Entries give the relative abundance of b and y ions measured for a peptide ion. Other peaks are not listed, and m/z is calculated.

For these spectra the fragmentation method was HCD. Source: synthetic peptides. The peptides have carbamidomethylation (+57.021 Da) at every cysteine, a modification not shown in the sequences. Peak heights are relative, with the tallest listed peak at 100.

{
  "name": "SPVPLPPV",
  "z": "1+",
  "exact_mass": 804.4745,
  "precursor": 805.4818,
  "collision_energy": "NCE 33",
  "peaks": [
  {"mz": 185.09, "intensity": 4, "label": "b2"},
  {"mz": 215.14, "intensity": 15, "label": "y2"},
  {"mz": 284.16, "intensity": 8, "label": "b3"},
  {"mz": 312.19, "intensity": 100, "label": "y3"},
  {"mz": 381.21, "intensity": 11, "label": "b4"},
  {"mz": 494.30, "intensity": 6, "label": "b5"},
  {"mz": 522.33, "intensity": 4, "label": "y5"}
]
}

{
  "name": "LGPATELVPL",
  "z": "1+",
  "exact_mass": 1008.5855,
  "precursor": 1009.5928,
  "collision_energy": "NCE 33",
  "peaks": [
  {"mz": 229.15, "intensity": 26, "label": "y2"},
  {"mz": 268.17, "intensity": 20, "label": "b3"},
  {"mz": 339.20, "intensity": 30, "label": "b4"},
  {"mz": 440.25, "intensity": 21, "label": "b5"},
  {"mz": 569.29, "intensity": 100, "label": "b6"},
  {"mz": 682.38, "intensity": 82, "label": "b7"},
  {"mz": 781.45, "intensity": 33, "label": "b8"}
]
}

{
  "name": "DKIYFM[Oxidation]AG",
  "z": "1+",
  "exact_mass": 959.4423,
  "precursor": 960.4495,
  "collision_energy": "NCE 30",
  "peaks": [
  {"mz": 244.13, "intensity": 72, "label": "b2"},
  {"mz": 294.11, "intensity": 79, "label": "y3"},
  {"mz": 357.21, "intensity": 81, "label": "b3"},
  {"mz": 441.18, "intensity": 61, "label": "y4"},
  {"mz": 520.28, "intensity": 100, "label": "b4"},
  {"mz": 604.24, "intensity": 22, "label": "y5"},
  {"mz": 667.34, "intensity": 77, "label": "b5"},
  {"mz": 814.38, "intensity": 19, "label": "b6"},
  {"mz": 885.42, "intensity": 24, "label": "b7"}
]
}

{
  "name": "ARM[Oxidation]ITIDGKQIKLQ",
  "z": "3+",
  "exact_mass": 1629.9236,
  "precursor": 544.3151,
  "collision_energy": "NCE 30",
  "peaks": [
  {"mz": 147.08, "intensity": 100, "label": "y1"},
  {"mz": 260.16, "intensity": 35, "label": "y2"},
  {"mz": 295.16, "intensity": 15, "label": "b5^2"},
  {"mz": 375.18, "intensity": 4, "label": "b3"},
  {"mz": 379.25, "intensity": 8, "label": "y6^2"},
  {"mz": 388.26, "intensity": 23, "label": "y3"},
  {"mz": 407.76, "intensity": 96, "label": "y7^2"},
  {"mz": 465.27, "intensity": 15, "label": "y8^2"},
  {"mz": 488.26, "intensity": 12, "label": "b4"},
  {"mz": 501.34, "intensity": 27, "label": "y4"},
  {"mz": 565.80, "intensity": 19, "label": "b10^2"},
  {"mz": 589.31, "intensity": 31, "label": "b5"},
  {"mz": 622.34, "intensity": 15, "label": "b11^2"},
  {"mz": 629.40, "intensity": 46, "label": "y5"},
  {"mz": 686.39, "intensity": 19, "label": "b12^2"},
  {"mz": 702.40, "intensity": 23, "label": "b6"},
  {"mz": 742.93, "intensity": 27, "label": "b13^2"},
  {"mz": 814.51, "intensity": 8, "label": "y7"},
  {"mz": 817.42, "intensity": 54, "label": "b7"},
  {"mz": 874.45, "intensity": 12, "label": "b8"},
  {"mz": 929.54, "intensity": 12, "label": "y8"},
  {"mz": 1002.54, "intensity": 8, "label": "b9"}
]
}

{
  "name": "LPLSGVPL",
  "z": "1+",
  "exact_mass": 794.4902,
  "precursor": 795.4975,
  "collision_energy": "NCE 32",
  "peaks": [
  {"mz": 211.14, "intensity": 42, "label": "b2"},
  {"mz": 229.15, "intensity": 72, "label": "y2"},
  {"mz": 324.23, "intensity": 15, "label": "b3"},
  {"mz": 328.22, "intensity": 7, "label": "y3"},
  {"mz": 411.26, "intensity": 15, "label": "b4"},
  {"mz": 468.28, "intensity": 53, "label": "b5"},
  {"mz": 567.35, "intensity": 100, "label": "b6"},
  {"mz": 682.41, "intensity": 4, "label": "y7"}
]
}

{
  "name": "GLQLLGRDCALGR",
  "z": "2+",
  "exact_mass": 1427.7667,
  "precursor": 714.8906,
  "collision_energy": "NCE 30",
  "peaks": [
  {"mz": 171.11, "intensity": 16, "label": "b2"},
  {"mz": 175.12, "intensity": 44, "label": "y1"},
  {"mz": 232.14, "intensity": 11, "label": "y2"},
  {"mz": 299.17, "intensity": 54, "label": "b3"},
  {"mz": 345.22, "intensity": 4, "label": "y3"},
  {"mz": 412.26, "intensity": 30, "label": "b4"},
  {"mz": 416.26, "intensity": 3, "label": "y4"},
  {"mz": 509.27, "intensity": 4, "label": "y9^2"},
  {"mz": 525.34, "intensity": 5, "label": "b5"},
  {"mz": 565.81, "intensity": 5, "label": "y10^2"},
  {"mz": 576.29, "intensity": 100, "label": "y5"},
  {"mz": 629.84, "intensity": 6, "label": "y11^2"},
  {"mz": 691.32, "intensity": 21, "label": "y6"},
  {"mz": 738.46, "intensity": 10, "label": "b7"},
  {"mz": 853.49, "intensity": 80, "label": "b8"},
  {"mz": 904.44, "intensity": 4, "label": "y8"},
  {"mz": 1013.52, "intensity": 3, "label": "b9"},
  {"mz": 1084.56, "intensity": 13, "label": "b10"},
  {"mz": 1197.64, "intensity": 12, "label": "b11"},
  {"mz": 1254.66, "intensity": 22, "label": "b12"}
]
}

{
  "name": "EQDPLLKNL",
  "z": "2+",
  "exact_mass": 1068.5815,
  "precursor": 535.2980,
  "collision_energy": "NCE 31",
  "peaks": [
  {"mz": 132.10, "intensity": 25, "label": "y1"},
  {"mz": 246.14, "intensity": 20, "label": "y2"},
  {"mz": 258.11, "intensity": 10, "label": "b2"},
  {"mz": 349.23, "intensity": 42, "label": "y6^2"},
  {"mz": 373.14, "intensity": 10, "label": "b3"},
  {"mz": 374.24, "intensity": 77, "label": "y3"},
  {"mz": 487.32, "intensity": 41, "label": "y4"},
  {"mz": 600.41, "intensity": 14, "label": "y5"},
  {"mz": 696.36, "intensity": 15, "label": "b6"},
  {"mz": 697.46, "intensity": 100, "label": "y6"},
  {"mz": 812.49, "intensity": 23, "label": "y7"}
]
}